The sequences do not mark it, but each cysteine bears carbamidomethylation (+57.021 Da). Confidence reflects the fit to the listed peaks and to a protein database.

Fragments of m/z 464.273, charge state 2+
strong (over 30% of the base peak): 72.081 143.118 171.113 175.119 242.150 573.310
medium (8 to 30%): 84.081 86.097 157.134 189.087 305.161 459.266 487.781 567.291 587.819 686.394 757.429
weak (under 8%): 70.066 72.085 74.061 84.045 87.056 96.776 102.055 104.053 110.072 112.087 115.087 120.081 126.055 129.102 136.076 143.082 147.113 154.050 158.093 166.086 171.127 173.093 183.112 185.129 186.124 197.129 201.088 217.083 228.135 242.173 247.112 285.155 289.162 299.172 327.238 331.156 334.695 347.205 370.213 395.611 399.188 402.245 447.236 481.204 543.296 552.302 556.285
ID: VAALNGLNR
Conf.: 0.99
Lower-ranked matches: none close
Modified residues: none
Monoisotopic mass: 926.5298 Da
Measured neutral mass: 926.531 Da
Residues whose order the peaks leave open: V1-A2
Assigned peaks: y1 175.12, y2 289.16, y3 402.25, y4 459.27, y5 573.31, y6 686.39, y7 757.43, b2 171.11, b3 242.15, y1-NH3 158.09, y5-NH3 556.29, a2 143.12, internal-AA-CO 115.09, internal-AA 143.08, internal-AL-CO 157.13, internal-AL 185.13, internal-LN 228.14, internal-LNG 285.16, internal-ALN 299.17, Imm-V 72.08, Imm-L/I 86.10, Imm-N 87.06, Imm-R-NH3 112.09

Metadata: The study's record names Escherichia coli and Bacillus subtilis subsp. subtilis 6051-HGW. The sample: strain: K12; material: cells; medium: M9 minimal medium with glucose; treatment: glucose-2-13C labeling; dose: 0% 13C2 glucose (natural abundance). Proteins were cut into peptides with trypsin. The peptide ions were fragmented by HCD; the mass spectrometer was Q Exactive Plus.